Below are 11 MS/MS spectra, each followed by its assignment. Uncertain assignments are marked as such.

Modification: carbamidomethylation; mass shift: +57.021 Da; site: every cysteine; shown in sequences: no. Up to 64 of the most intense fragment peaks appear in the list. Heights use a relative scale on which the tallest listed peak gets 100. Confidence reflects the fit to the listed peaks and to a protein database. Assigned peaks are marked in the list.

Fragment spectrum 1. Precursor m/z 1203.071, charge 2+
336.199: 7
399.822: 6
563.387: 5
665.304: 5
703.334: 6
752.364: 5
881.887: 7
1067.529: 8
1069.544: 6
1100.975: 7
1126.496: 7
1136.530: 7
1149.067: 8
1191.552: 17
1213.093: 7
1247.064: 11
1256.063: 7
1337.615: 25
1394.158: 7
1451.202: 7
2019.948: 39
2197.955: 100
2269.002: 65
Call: no reliable match

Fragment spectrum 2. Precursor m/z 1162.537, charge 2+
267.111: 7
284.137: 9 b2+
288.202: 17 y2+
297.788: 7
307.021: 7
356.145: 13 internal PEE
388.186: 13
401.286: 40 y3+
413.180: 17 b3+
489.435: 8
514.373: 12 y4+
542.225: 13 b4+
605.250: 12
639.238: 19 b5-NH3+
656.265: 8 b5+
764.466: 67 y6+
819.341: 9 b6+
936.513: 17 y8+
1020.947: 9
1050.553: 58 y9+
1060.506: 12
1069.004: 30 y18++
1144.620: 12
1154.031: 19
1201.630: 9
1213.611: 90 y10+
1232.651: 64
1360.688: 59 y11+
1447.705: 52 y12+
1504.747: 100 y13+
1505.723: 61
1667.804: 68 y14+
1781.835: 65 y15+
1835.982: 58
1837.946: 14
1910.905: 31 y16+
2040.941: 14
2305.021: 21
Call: WPEENYGSFYNGDSYIILR via the M+1 peak
Chance of being right: 90%
Modified residues: none
Formula: C108H147N25O33
Bonds covered: 15 of 18

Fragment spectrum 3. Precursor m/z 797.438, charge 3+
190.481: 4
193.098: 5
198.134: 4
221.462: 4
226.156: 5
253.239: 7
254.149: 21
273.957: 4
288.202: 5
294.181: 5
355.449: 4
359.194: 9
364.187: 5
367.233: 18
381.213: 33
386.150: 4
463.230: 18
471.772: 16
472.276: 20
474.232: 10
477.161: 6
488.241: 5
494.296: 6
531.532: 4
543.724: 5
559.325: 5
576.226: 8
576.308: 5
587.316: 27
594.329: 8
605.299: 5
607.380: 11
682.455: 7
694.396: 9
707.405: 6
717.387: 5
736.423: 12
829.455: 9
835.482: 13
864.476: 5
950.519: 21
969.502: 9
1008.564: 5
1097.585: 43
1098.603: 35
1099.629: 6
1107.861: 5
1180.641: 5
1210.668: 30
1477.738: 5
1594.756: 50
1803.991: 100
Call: not identified

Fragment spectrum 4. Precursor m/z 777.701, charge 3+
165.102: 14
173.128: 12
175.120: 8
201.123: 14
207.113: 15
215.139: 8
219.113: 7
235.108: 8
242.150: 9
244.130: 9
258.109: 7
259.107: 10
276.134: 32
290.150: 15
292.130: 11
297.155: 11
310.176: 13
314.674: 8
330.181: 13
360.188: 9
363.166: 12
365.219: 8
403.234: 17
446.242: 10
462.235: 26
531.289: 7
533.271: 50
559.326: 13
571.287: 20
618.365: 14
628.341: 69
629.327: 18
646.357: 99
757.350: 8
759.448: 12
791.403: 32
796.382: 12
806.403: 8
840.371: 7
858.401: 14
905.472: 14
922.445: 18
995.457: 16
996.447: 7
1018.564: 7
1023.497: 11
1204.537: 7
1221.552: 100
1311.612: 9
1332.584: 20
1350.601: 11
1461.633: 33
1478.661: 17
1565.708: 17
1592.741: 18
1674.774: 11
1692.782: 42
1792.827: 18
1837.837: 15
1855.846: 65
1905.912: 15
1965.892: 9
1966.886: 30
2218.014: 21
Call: unassigned

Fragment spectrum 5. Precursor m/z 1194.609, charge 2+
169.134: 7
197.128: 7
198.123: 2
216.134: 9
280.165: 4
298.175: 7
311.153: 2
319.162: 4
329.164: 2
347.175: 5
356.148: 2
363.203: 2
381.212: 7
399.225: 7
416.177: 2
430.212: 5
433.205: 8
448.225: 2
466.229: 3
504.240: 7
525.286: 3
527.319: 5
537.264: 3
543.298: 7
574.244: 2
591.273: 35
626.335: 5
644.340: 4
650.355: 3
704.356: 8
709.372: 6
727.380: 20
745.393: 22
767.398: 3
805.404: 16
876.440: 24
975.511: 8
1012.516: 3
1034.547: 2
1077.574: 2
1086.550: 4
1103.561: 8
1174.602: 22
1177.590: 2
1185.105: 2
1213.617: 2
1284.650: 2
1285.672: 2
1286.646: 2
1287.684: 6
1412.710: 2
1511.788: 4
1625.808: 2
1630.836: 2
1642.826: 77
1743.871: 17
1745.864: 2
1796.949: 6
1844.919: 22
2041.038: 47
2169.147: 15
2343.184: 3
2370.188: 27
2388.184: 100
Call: no peptide assigned

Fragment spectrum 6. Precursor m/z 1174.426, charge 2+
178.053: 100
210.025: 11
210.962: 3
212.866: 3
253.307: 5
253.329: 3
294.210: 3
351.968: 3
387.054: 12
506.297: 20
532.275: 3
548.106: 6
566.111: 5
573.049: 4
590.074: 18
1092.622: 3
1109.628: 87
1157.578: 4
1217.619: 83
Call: not identified

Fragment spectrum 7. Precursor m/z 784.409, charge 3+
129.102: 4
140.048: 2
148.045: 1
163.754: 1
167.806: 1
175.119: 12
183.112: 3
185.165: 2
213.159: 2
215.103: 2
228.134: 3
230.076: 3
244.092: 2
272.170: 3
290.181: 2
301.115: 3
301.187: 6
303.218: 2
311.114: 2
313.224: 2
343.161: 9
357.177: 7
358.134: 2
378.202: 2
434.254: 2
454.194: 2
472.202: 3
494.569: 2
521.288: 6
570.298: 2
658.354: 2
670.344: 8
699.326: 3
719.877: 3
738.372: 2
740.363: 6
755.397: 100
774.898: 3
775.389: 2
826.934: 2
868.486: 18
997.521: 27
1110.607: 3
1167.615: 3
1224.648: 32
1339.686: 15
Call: not identified

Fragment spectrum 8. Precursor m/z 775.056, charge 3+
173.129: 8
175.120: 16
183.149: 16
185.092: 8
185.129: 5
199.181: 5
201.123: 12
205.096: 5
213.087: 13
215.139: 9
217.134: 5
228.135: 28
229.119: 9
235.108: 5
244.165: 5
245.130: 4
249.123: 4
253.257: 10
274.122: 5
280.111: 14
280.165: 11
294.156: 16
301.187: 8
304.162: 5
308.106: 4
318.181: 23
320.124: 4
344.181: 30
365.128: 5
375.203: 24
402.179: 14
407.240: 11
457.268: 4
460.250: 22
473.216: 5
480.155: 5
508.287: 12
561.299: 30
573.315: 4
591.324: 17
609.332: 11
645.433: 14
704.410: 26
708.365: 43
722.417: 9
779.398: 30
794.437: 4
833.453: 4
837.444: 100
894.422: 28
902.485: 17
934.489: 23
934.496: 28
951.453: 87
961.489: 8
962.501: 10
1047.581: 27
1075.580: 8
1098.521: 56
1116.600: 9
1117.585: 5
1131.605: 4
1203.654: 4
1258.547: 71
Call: unassigned

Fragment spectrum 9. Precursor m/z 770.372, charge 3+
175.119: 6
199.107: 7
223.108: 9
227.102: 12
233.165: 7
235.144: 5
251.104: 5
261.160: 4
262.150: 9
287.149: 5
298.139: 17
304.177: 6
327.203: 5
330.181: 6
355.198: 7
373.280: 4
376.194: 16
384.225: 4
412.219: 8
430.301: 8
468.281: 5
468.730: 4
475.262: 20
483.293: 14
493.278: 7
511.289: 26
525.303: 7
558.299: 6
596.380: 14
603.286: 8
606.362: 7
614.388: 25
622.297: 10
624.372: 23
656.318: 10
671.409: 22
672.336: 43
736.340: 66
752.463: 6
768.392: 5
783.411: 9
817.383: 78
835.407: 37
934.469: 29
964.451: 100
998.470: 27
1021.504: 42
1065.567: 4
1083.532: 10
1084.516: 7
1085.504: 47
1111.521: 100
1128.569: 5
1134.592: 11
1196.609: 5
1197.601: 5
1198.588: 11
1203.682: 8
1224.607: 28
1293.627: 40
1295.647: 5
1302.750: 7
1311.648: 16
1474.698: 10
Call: unassigned

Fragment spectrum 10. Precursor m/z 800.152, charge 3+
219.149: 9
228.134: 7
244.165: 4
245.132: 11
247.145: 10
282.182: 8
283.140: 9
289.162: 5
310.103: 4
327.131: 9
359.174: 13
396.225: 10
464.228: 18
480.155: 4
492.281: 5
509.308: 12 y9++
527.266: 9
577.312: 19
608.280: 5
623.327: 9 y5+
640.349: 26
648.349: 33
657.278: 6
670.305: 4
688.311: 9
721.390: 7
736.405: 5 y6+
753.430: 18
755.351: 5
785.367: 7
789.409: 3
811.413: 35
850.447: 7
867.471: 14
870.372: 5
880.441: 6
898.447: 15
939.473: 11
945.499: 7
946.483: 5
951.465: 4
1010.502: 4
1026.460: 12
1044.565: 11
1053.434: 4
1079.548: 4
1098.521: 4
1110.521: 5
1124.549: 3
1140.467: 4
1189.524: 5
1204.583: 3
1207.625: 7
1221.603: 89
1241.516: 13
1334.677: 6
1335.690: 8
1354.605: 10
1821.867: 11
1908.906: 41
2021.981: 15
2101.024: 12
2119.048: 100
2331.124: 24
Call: AILVAIWTVSIITALPLMFVAR
Chance of being right: 45%

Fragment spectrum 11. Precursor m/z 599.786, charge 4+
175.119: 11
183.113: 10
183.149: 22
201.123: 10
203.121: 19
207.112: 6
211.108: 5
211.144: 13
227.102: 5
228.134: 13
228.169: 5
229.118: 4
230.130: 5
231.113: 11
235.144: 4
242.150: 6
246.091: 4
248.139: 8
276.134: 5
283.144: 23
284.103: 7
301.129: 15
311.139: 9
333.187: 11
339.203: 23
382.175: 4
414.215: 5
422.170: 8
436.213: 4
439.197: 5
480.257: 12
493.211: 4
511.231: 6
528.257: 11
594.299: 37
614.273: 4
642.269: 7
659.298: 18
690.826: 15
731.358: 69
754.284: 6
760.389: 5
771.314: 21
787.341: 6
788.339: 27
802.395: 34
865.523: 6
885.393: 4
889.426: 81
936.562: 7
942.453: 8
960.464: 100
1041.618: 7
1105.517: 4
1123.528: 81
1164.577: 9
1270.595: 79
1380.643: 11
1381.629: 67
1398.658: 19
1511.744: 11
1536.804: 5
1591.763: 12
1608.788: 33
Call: unassigned

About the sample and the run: The sample was obtained from Nematostella vectensis. The proteins underwent trypsin digestion. Recorded on Q Exactive. These are deconvoluted peaks, so an ion of higher charge, the precursor included, can appear at its 1+ m/z.